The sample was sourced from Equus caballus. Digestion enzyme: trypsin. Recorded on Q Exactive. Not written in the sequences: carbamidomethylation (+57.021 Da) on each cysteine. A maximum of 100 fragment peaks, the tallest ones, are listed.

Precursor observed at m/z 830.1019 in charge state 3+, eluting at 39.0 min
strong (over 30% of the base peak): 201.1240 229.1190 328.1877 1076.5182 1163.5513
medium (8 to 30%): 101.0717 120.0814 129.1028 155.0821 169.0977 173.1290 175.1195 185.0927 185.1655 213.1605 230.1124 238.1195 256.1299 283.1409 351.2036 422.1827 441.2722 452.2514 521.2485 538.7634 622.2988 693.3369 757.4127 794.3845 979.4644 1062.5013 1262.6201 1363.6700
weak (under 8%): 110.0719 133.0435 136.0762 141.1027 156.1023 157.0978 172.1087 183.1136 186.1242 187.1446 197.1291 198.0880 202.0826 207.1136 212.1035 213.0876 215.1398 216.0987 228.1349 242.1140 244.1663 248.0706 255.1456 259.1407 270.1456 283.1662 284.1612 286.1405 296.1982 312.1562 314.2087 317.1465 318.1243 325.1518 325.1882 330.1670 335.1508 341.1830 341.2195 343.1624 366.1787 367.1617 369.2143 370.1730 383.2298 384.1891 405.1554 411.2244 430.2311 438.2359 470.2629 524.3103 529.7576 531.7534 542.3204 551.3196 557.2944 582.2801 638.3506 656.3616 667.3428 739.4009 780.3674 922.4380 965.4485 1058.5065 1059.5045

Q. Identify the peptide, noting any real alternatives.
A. DIVLTQSPASLTVSPGQSATISCR
Reliability: 99%

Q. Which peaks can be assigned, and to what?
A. b2 (229.1190), a2 (201.1240), y10 (1076.5182), b3 (328.1877), y11 (1163.5513), y7 (794.3845), internal-PGQ (283.1409), y9 (979.4644), y3 (422.1827), imm. Q (101.0717), internal-SPA (256.1299), internal-SPA-H2O (238.1195), y13 (1363.6700), y1 (175.1195), b4 (441.2722), y12 (1262.6201), y10(2+) (538.7634), internal-PG (155.0821), internal-SP (185.0927), internal-PA (169.0977), internal-TQ (230.1124), internal-IV (213.1605), b7 (757.4127), internal-IV-CO (185.1655), internal-SP-CO (157.0978), y8 (922.4380), internal-PASLT (470.2629), y11(2+) (582.2801), b5 (542.3204), internal-PA-CO (141.1027), internal-VLT-H2O (296.1982), internal-LT (215.1398), internal-QSPA (384.1891), internal-VSP (284.1612), internal-PASL (369.2143), y3-NH3 (405.1554), internal-QS (216.0987), imm. C(cam) (133.0435), y10-H2O iso1 (1059.5045), internal-LTQS (430.2311), internal-TQS (317.1465), y10-H2O (1058.5065), internal-VLT (314.2087), internal-QS-H2O (198.0880), internal-LT-H2O (197.1291), internal-SPGQ (370.1730), b5-H2O (524.3103), y2-NH3 (318.1243), y2 (335.1508), y10-H2O(2+) (529.7576), internal-SC (248.0706), internal-LT-CO (187.1446), internal-VSPG (341.1830), internal-TQ-H2O (212.1035), internal-SPG (242.1140), b7-H2O (739.4009), internal-SPAS (343.1624)